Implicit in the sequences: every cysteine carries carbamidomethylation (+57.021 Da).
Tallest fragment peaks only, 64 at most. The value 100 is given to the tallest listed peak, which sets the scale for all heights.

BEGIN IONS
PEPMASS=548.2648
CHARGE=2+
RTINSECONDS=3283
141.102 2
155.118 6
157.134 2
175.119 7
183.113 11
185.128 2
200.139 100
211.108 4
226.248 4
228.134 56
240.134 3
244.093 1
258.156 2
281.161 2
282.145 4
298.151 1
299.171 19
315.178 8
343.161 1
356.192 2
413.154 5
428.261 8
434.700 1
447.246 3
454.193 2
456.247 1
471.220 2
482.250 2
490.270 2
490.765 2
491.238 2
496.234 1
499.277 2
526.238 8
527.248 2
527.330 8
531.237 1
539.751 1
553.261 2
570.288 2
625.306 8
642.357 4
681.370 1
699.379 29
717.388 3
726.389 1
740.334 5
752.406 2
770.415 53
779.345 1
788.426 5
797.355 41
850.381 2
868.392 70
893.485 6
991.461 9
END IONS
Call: NLAGDVIGT[Phospho]R
Reliability: very high
Molecular formula: C42H75N14O18P
Precursor error: +2.7 ppm
Matched intensity: 87%
Cleavages seen: 8 of 9
Fragment annotation:
175.12 → y1
413.15 → y3
526.24 → y4
625.31 → y5
740.33 → y6
797.36 → y7
868.39 → y8
434.70 → y8²⁺
491.24 → y9²⁺
228.13 → b2
299.17 → b3
356.19 → b4
471.22 → b5
570.29 → b6
258.16 → y2-H3PO4
315.18 → y3-H3PO4
428.26 → y4-H3PO4
527.33 → y5-H3PO4
642.36 → y6-H3PO4
699.38 → y7-H3PO4
779.35 → y7-H2O
770.42 → y8-H3PO4
850.38 → y8-H2O
211.11 → b2-NH3
281.16 → b3-H2O
282.15 → b3-NH3
454.19 → b5-NH3
553.26 → b6-NH3
200.14 → a2
499.28 → parent-H3PO4²⁺
539.75 → parent-NH3²⁺
157.13 → int. LA-CO
185.13 → int. LA
244.09 → int. AGD
343.16 → int. AGDV

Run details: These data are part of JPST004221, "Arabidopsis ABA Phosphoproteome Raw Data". The sample material stems from Arabidopsis thaliana. Sample details: strain: Col-0; genotype: wild type; material: shoot; treatment: abscisic acid (ABA); dose: 50 µM; time: 90 min; extract: phosphopeptide enrichment (HAMMOC). The protease here was trypsin. MS/MS on Q Exactive, fragmentation by HCD.